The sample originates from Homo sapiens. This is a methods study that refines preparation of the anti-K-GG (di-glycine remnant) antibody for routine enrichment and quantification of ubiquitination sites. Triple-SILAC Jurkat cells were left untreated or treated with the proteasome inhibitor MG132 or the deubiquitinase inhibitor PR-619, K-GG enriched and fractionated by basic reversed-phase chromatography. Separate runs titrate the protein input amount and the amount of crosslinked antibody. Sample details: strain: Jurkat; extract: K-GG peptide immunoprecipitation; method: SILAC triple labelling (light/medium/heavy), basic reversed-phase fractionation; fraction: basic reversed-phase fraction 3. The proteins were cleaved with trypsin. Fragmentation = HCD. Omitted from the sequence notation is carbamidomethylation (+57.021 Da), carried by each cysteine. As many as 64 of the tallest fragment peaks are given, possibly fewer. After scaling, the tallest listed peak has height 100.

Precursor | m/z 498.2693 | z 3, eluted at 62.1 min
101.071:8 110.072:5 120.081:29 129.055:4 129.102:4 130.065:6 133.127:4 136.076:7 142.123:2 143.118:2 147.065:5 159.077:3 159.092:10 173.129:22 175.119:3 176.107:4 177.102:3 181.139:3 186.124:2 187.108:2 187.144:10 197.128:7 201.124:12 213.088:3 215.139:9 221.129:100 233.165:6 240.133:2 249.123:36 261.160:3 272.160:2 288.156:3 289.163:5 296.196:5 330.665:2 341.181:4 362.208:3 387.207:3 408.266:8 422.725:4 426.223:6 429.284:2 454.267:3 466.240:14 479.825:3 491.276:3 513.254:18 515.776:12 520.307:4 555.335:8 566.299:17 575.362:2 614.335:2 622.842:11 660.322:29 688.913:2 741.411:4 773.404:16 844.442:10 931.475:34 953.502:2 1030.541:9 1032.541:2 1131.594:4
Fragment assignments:
* 175.119 = y1
* 289.163 = y2
* 426.223 = y3
* 513.254 = y4
* 660.322 = y5
* 330.665 = y5++
* 773.404 = y6
* 387.207 = y6++
* 844.442 = y7
* 422.725 = y7++
* 931.475 = y8
* 466.240 = y8++
* 1030.541 = y9
* 515.776 = y9++
* 1131.594 = y10
* 566.299 = y10++
* 622.842 = y11++
* 249.123 = b2
* 362.208 = b3
* 614.335 = y11-NH3++
* 221.129 = a2
* 159.077 = int SA
* 173.129 = int TV-CO
* 187.108 = int VS
* 187.144 = int IT-CO
* 197.128 = int IT-H2O
* 201.124 = int TV
* 215.139 = int IT
* 233.165 = int FI-CO
* 261.160 = int FI
* 272.160 = int SAL
* 288.156 = int TVS
* 110.072 = immonium H
* 120.081 = immonium F
What it could be: {"TFITVSALFSHNR": "high"}
Modifications: none | Elemental formula: C68H105N19O19 | Residues the ladder does not order: T1-F2